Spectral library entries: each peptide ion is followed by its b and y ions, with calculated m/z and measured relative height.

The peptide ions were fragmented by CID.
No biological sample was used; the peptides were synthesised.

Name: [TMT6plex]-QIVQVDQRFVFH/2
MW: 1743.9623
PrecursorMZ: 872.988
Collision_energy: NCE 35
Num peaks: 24
303.145 2 y2
358.229 12 b1
471.313 14 b2
549.282 2 y4
570.381 13 b3
598.851 4 b8++
672.385 10 b9++
698.440 15 b4
705.383 3 y5
721.919 18 b10++
795.454 53 b11++
797.508 13 b5
833.442 88 y6
912.535 100 b6
948.469 7 y7
1040.594 3 b7
1047.537 6 y8
1175.596 9 y9
1196.695 2 b8
1274.664 11 y10
1343.763 2 b9
1387.748 7 y11
1442.832 8 b10
1589.900 8 b11

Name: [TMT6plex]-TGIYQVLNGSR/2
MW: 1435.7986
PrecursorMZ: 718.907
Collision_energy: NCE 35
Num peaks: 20
262.151 1 y2
319.172 7 y3
331.218 23 b1
387.217 3 y7++
388.239 41 b2
433.215 17 y4
501.323 75 b3
546.299 29 y5
645.368 27 y6
664.387 46 b4
773.426 31 y7
792.445 99 b5
891.514 94 b6
936.490 100 y8
1004.598 52 b7
1049.574 20 y9
1106.595 80 y10
1118.641 27 b8
1175.662 9 b9
1262.694 25 b10

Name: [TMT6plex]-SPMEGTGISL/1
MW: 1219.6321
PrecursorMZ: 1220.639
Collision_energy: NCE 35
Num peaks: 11
490.287 2 y5
545.295 9 b3
547.309 1 y6
674.338 37 b4
676.351 2 y7
731.360 12 b5
832.407 19 b6
889.429 47 b7
904.444 40 y9
1002.513 100 b8
1089.545 84 b9

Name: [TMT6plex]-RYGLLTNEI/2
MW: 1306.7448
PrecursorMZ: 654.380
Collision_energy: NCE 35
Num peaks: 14
360.224 1 b4++
386.271 2 b1
416.766 3 b5++
467.290 3 b6++
476.235 4 y4
524.311 11 b7++
549.335 2 b2
589.319 100 y5
606.356 3 b3
702.403 7 y6
719.440 3 b4
832.524 6 b5
933.572 3 b6
1047.615 4 b7

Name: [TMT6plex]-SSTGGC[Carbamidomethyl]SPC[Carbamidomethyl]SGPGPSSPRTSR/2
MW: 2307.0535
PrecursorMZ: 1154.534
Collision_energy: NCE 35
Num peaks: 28
505.282 3 b3
616.353 16 y5
619.325 6 b5
779.356 12 b6
845.375 6 y16++
866.388 16 b7
873.886 9 y17++
902.397 31 y18++
944.491 9 y9
952.921 16 y19++
963.440 12 b8
973.438 9 b18++
996.437 19 y20++
1023.962 25 b19++
1041.544 9 y10
1067.478 78 b20++
1098.565 28 y11
1123.471 100 b9
1185.597 19 y12
1210.503 22 b10
1267.524 28 b11
1364.577 6 b12
1442.681 12 y14
1529.713 12 y15
1605.683 3 b15
1692.715 19 b16
1803.786 6 y18
1945.869 6 b18

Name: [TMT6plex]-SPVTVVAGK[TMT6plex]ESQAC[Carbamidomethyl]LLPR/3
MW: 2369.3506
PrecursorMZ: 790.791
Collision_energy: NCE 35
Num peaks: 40
272.172 5 y2
317.202 17 b1
385.256 4 y3
414.255 4 b2
472.753 1 y8++
498.340 5 y4
513.323 7 b3
537.274 1 y9++
614.371 8 b4
649.416 18 b9++
658.370 4 y5
713.440 13 b5
713.937 38 b10++
715.903 11 y10++
729.408 11 y6
744.414 32 y11++
757.453 32 b11++
779.932 24 y12++
812.508 13 b6
821.482 4 b12++
829.466 12 y13++
857.001 9 b13++
857.466 12 y7
879.001 7 y14++
883.545 8 b7
929.525 8 y15++
937.016 18 b14++
940.567 5 b8
944.498 16 y8
979.059 8 y16++
993.558 29 b15++
1027.585 100 y17++
1050.100 42 b16++
1073.541 9 y9
1098.627 13 b17++
1297.824 1 b9
1426.867 4 b10
1487.820 3 y11
1558.857 3 y12
1657.926 1 y13

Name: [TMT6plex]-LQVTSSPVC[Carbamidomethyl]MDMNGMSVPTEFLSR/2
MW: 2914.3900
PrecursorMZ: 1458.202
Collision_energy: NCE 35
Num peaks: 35
471.313 20 b2
522.303 14 y4
570.381 21 b3
651.346 2 y5
669.330 2 y12++
671.429 20 b4
734.850 3 y13++
752.394 2 y6
758.461 22 b5
845.493 38 b6
849.446 100 y7
937.899 2 y16++
942.546 2 b7
948.515 17 y8
1035.547 27 y9
1041.614 26 b8
1079.475 3 y19++
1166.587 13 y10
1173.515 5 y21++
1201.645 15 b9
1223.609 48 y11
1287.079 5 y23++
1332.685 14 b10
1337.652 19 y12
1447.712 23 b11
1468.692 83 y13
1578.753 11 b12
1583.719 19 y14
1692.796 18 b13
1714.760 15 y15
1749.817 9 b14
1874.790 25 y16
1880.858 16 b15
1967.890 15 b16
1973.859 3 y17

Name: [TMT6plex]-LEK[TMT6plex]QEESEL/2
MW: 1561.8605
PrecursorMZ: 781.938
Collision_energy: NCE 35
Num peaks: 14
343.254 6 b1
472.297 11 b2
479.310 10 b4++
543.832 49 b5++
608.353 81 b6++
651.869 37 b7++
716.390 100 b8++
734.320 5 y6
829.555 4 b3
957.613 3 b4
1086.656 4 b5
1091.578 15 y7
1215.698 3 b6
1220.621 12 y8

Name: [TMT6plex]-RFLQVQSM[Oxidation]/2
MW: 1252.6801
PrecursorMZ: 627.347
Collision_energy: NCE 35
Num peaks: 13
253.085 14 y2
386.271 9 b1
387.745 11 b4++
437.279 11 b5++
480.212 9 y4
501.308 69 b6++
533.340 6 b2
544.824 100 b7++
646.424 11 b3
774.482 17 b4
873.551 29 b5
1001.609 29 b6
1088.641 17 b7

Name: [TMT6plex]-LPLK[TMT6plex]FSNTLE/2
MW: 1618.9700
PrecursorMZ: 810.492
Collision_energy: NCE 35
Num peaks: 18
343.254 41 b1
440.307 1 b2
529.362 10 b5++
553.391 3 b3
563.267 2 y5
572.878 8 b6++
629.900 22 b7++
639.369 11 y9++
680.424 82 b8++
710.336 1 y6
736.966 100 b9++
910.649 4 b4
1057.717 3 b5
1067.593 7 y7
1144.749 3 b6
1180.677 3 y8
1258.792 2 b7
1277.730 99 y9

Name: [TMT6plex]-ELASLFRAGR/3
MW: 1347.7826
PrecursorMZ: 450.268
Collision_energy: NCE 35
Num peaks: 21
175.119 17 y1
230.143 18 y4++
232.140 10 y2
303.178 69 y3
359.213 32 b1
360.219 20 y6++
403.735 11 y7++
439.254 18 y8++
459.279 3 y4
472.297 44 b2
495.796 58 y9++
523.813 45 b7++
543.334 55 b3
559.332 4 b8++
587.843 72 b9++
606.347 6 y5
630.366 100 b4
743.450 39 b5
806.463 1 y7
877.500 1 y8
890.518 6 b6